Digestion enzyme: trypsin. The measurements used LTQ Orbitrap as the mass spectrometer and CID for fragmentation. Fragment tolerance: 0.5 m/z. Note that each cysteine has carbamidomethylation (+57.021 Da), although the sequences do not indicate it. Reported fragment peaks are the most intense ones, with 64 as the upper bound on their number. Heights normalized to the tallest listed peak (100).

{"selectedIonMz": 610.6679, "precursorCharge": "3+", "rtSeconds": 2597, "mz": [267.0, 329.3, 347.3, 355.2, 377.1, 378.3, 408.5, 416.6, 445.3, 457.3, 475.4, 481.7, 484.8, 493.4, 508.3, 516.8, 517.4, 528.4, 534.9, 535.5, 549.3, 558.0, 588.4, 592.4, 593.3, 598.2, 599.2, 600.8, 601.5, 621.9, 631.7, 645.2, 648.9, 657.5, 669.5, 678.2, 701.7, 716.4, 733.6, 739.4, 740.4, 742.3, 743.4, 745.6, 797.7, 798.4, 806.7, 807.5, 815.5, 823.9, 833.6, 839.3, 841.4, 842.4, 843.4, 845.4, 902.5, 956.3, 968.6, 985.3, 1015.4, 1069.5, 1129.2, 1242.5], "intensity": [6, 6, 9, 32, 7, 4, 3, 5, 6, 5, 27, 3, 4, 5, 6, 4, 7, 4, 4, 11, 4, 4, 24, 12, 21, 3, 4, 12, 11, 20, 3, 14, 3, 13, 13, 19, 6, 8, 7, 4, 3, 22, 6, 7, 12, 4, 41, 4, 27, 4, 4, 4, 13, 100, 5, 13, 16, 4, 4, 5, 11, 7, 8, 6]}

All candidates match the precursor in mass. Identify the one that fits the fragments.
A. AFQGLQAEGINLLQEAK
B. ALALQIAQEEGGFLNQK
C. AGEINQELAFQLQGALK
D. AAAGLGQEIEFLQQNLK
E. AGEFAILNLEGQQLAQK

A.

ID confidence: very strong, 99%
What each peak is:
b16++	842.4
y15++	806.7
y7+	815.5
y4+	475.4
y5+	588.4
y14++ or b14++	742.3
y11++	593.3
b12++	621.9
b13++	678.2
b9+	902.5
b6+	645.2
b13-H2O++	669.5
b8+	845.4
y12++	657.5
b10+	1015.4
y3+ or b3+	347.3
b7+	716.4
b5+	517.4
b10++	508.3
y4-H2O+	457.3
y9++	493.4
y10++	558.0
y7++	408.5